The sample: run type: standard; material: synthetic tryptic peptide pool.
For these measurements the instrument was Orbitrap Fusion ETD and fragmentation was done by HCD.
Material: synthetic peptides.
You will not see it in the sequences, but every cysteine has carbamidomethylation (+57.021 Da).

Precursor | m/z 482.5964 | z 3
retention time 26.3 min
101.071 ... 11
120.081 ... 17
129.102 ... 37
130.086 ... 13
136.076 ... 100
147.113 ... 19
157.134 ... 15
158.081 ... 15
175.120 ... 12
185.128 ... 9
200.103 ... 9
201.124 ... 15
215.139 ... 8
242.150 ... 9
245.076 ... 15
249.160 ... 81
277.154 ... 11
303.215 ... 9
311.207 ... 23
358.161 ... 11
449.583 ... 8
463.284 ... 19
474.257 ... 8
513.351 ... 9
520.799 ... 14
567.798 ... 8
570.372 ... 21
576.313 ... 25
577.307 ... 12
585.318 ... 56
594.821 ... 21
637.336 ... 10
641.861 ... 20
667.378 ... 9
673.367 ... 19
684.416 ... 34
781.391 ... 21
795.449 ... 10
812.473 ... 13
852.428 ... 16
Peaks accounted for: 101.071 (imm Q); 129.102 (y_1-H2O); 130.086 (y_1-NH3); 136.076 (imm Y); 147.113 (y_1); 242.150 (internal LQ); 245.076 (internal ED); 249.160 (a_2); 277.154 (b_2); 303.215 (y_2); 358.161 (internal IED); 463.284 (y_8++); 513.351 (y_4); 520.799 (y_9++); 570.372 (y_5); 576.313 (y_10-H2O++); 585.318 (y_10++); 641.861 (y_11++); 684.416 (y_6); 795.449 (y_7-NH3); 812.473 (y_7)
Leading candidate: YIEDLQNGPIRK (99%)
Mods: none
Theoretical neutral mass: 1444.7674 Da
Error: -0.0 ppm
Observed mass: 1444.767 Da
Termini: one end was not made by the enzyme